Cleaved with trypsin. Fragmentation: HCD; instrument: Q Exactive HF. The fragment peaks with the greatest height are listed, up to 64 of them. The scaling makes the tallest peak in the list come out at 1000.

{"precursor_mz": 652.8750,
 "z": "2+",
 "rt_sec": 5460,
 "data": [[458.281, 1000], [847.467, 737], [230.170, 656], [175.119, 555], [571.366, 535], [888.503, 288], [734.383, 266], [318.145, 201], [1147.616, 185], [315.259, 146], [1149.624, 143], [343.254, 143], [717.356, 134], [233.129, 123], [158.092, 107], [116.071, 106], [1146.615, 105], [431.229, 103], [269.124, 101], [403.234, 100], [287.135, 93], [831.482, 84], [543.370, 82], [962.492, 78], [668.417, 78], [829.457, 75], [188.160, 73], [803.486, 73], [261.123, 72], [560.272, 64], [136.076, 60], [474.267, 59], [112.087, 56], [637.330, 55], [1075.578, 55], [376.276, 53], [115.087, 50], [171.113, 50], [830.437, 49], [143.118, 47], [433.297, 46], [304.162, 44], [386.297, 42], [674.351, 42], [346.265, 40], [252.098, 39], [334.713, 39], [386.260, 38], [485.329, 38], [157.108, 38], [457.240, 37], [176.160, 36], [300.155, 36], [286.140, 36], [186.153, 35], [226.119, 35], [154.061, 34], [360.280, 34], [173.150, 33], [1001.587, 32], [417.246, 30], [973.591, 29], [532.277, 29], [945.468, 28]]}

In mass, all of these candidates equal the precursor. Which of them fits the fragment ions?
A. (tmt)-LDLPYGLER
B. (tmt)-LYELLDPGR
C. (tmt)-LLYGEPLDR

Best fit: A
Series b and y, matched ions: 15 for A, 3 for B and 4 for C.

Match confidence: confident, 99%
Ions assigned: 175.12: y1; 304.16: y2; 417.25: y3; 474.27: y4; 637.33: y5; 734.38: y6; 847.47: y7; 962.49: y8; 343.25: b1; 458.28: b2; 571.37: b3; 668.42: b4; 831.48: b5; 888.50: b6; 1001.59: b7; 157.11: y1-H2O; 158.09: y1-NH3; 287.14: y2-NH3; 457.24: y4-NH3; 717.36: y6-NH3; 829.46: y7-H2O; 830.44: y7-NH3; 945.47: y8-NH3; 315.26: a1; 543.37: a3; 803.49: a5; 973.59: a7; 143.12: int(GL-CO); 171.11: int(GL); 233.13: int(PY-CO); 261.12: int(PY); 300.16: int(GLE); 318.15: int(PYG); 431.23: int(LPYG); 560.27: int(PYGLE); 112.09: R-NH3 immonium; 136.08: Y immonium; 230.17: whole tag